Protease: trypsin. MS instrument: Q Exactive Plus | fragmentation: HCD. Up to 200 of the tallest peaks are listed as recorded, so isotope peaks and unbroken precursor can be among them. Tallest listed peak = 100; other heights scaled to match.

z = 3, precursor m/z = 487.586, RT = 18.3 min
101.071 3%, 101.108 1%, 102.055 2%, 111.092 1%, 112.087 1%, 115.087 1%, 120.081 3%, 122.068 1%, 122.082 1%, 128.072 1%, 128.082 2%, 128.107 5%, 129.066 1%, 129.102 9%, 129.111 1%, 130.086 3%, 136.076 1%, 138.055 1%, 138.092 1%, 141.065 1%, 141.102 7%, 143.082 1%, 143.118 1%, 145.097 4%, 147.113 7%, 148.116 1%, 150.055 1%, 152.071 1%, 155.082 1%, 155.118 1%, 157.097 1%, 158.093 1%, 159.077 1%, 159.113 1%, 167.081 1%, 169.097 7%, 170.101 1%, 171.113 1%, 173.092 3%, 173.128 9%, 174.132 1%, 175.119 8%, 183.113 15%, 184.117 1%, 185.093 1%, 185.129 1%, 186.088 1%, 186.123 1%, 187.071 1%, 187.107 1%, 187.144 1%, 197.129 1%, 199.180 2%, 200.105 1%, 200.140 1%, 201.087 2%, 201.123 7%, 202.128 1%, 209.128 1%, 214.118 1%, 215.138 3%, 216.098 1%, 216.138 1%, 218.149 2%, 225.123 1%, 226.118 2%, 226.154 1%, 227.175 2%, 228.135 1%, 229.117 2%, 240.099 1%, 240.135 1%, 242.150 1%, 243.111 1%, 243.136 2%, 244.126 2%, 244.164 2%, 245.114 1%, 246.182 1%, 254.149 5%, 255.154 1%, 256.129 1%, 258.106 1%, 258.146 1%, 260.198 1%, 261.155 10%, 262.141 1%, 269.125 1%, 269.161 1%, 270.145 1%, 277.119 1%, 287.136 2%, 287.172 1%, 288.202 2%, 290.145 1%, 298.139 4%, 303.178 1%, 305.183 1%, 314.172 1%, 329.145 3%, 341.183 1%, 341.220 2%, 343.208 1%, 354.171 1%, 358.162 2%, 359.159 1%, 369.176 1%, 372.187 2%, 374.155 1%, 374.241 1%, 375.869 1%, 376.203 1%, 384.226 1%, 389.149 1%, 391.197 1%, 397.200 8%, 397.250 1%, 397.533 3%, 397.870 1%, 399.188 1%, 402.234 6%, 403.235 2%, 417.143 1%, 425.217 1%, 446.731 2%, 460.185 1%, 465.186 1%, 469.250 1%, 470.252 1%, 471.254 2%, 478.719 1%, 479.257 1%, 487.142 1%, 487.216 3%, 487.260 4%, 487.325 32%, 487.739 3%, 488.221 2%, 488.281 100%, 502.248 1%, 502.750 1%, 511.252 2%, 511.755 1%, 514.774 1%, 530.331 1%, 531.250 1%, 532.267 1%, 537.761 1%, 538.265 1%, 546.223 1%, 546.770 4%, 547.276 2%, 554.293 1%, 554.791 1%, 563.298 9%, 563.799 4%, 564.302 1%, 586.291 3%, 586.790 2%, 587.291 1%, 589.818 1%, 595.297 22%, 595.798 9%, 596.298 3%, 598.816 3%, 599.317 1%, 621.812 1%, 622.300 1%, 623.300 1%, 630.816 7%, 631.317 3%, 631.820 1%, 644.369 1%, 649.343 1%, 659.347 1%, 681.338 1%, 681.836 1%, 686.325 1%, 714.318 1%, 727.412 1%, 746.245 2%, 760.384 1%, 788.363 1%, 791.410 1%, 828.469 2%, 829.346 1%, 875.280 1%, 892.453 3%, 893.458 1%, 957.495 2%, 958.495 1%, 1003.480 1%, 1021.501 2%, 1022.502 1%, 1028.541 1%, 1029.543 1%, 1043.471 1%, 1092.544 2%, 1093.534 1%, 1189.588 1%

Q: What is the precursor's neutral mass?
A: 1459.736 Da, i.e. (m/z − 1.00728) × 3.

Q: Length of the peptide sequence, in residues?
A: Length: 14 residues.

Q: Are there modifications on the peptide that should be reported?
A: Yes, the peptide bears oxidation on M8.

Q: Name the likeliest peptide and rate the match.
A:
1. VTAPAETM[+15.9949]NKPSAK [high, 99%]

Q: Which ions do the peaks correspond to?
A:
147.11 y1 +K
218.15 y2 +A
305.18 y3 +S
402.23 y4 +P
530.33 y5 +K
644.37 y6 +N
791.41 y7 +M[+15.9949]
892.45 y8 +T
446.73 y8^2+
1021.50 y9 +E
511.25 y9^2+
1092.54 y10 +A
546.77 y10^2+
1189.59 y11 +P
595.30 y11^2+
397.20 y11^3+
630.82 y12^2+ +A
681.34 y13^2+ +T
201.12 b2 +VT
622.30 b12^2+
129.10 y1-H2O
130.09 y1-NH3
200.14 y2-H2O
287.17 y3-H2O
384.23 y4-H2O
727.41 y7-CH4SO
957.50 y9-CH4SO
1003.48 y9-H2O
502.25 y9-H2O^2+
1028.54 y10-CH4SO
514.77 y10-CH4SO^2+
537.76 y10-H2O^2+
563.30 y11-CH4SO^2+
586.29 y11-H2O^2+
598.82 y12-CH4SO^2+
621.81 y12-H2O^2+
649.34 y13-CH4SO^2+
183.11 b2-H2O
254.15 b3-H2O
173.13 a2
244.16 a3
141.07 internal SA-H2O
141.10 internal AP-CO
145.10 internal TA-CO
155.08 internal TA-H2O
157.10 internal PS-CO
159.08 internal SA
167.08 internal PS-H2O
169.10 internal AP
173.09 internal TA
185.09 internal PS
201.09 internal AE
226.15 internal KP
240.14 internal APA
256.13 internal PSA
270.15 internal TAP
298.14 internal PAE
341.18 internal TAPA
369.18 internal APAE
399.19 internal PAET
546.22 internal PAETM[+15.9949]
101.11 imm(K)
102.06 imm(E)
148.12 y1 isotope
170.10 internal AP isotope
174.13 a2 isotope
184.12 b2-H2O isotope
202.13 b2 isotope
255.15 b3-H2O isotope
397.53 y11^3+ isotope
397.87 y11^3+ 2nd isotope
403.24 y4 isotope
502.75 y9-H2O^2+ isotope
511.76 y9^2+ isotope
538.27 y10-H2O^2+ isotope
547.28 y10^2+ isotope
563.80 y11-CH4SO^2+ isotope
564.30 y11-CH4SO^2+ 2nd isotope
586.79 y11-H2O^2+ isotope
587.29 y11-H2O^2+ 2nd isotope
595.80 y11^2+ isotope
596.30 y11^2+ 2nd isotope
599.32 y12-CH4SO^2+ isotope
631.32 y12^2+ isotope
631.82 y12^2+ 2nd isotope
681.84 y13^2+ isotope
893.46 y8 isotope
958.50 y9-CH4SO isotope
1022.50 y9 isotope
1029.54 y10-CH4SO isotope